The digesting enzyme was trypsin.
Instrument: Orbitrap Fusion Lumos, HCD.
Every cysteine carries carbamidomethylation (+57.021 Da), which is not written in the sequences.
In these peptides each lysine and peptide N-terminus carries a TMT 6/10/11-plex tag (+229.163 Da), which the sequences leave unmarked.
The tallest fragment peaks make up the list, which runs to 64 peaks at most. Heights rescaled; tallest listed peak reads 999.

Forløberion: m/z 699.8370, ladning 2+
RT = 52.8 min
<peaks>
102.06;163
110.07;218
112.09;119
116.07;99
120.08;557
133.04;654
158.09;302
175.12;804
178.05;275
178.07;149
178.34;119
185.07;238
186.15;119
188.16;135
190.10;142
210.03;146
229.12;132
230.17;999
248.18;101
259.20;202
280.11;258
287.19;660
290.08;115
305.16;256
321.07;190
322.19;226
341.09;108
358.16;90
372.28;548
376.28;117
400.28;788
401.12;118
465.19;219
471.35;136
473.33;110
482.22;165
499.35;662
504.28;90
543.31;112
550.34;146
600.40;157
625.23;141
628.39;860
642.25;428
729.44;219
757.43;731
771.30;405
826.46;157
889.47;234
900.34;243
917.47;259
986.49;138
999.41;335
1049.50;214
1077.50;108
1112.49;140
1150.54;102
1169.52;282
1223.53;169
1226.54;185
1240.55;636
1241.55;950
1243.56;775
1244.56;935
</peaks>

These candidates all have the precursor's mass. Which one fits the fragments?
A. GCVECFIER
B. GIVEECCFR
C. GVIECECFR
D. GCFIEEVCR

(B)
The counts of b and y ions that match are 3 for A, 15 for B, 11 for C and 3 for D.

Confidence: 99%
Peak identities: {"102.06": "imm E", "112.09": "imm R-NH3", "120.08": "imm F", "133.04": "imm C(cam)", "158.09": "y1-NH3", "175.12": "y1", "229.12": "internal VE", "230.17": "whole tag", "259.20": "a1", "287.19": "b1", "290.08": "internal EC", "305.16": "y2-NH3", "321.07": "internal CC", "322.19": "y2", "358.16": "internal VEE", "372.28": "a2", "400.28": "b2", "465.19": "y3-NH3", "471.35": "a3", "482.22": "y3", "499.35": "b3", "600.40": "a4", "625.23": "y4-NH3", "628.39": "b4", "642.25": "y4", "729.44": "a5", "757.43": "b5", "771.30": "y5", "889.47": "a6", "900.34": "y6", "917.47": "b6", "999.41": "y7", "1049.50": "a7", "1077.50": "b7", "1112.49": "y8"}